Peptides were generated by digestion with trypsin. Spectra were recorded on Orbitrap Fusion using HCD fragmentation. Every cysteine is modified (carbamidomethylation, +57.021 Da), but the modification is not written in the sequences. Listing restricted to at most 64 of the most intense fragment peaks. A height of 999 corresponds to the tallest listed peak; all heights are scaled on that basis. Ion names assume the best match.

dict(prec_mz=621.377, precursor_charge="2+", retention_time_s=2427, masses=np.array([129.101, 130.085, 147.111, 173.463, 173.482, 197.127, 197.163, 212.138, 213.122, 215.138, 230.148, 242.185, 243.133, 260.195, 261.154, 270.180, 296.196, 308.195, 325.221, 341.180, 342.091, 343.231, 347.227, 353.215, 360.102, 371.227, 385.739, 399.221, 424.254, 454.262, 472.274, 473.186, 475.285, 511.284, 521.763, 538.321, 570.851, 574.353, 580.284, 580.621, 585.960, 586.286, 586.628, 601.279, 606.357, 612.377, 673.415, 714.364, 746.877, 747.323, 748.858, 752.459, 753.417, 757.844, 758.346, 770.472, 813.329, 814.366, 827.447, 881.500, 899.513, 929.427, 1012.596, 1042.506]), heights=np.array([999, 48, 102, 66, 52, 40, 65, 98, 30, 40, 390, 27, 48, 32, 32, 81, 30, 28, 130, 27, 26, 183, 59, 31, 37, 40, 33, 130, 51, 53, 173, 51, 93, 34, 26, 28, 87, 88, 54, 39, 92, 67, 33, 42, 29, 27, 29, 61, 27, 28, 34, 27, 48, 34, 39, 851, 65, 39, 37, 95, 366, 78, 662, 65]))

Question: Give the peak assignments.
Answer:
  147.111 y1
  260.195 y2
  347.227 y3
  475.285 y4
  574.353 y5
  673.415 y6
  770.472 y7
  385.739 y7(2+)
  899.513 y8
  1012.596 y9
  570.851 y10(2+)
  230.148 b2
  343.231 b3
  472.274 b4
  129.101 y1-H2O
  130.085 y1-NH3
  242.185 y2-H2O
  752.459 y7-H2O
  881.500 y8-H2O
  212.138 b2-H2O
  213.122 b2-NH3
  325.221 b3-H2O
  454.262 b4-H2O
  197.127 int(PV)
  215.138 int(LE-CO)
  243.133 int(LE)
  296.196 int(PVV)
  353.215 int(KLE-H2O)
  371.227 int(KLE)
  424.254 int(PVVQ)
  511.284 int(PVVQS)

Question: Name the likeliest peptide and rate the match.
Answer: TKLEPVVQSLK
Posterior probability: 99%

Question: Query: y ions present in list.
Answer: y1, y2, y3, y4, y5, y6, y7, y8, y9 and y10.

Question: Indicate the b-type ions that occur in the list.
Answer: b2, b3 and b4.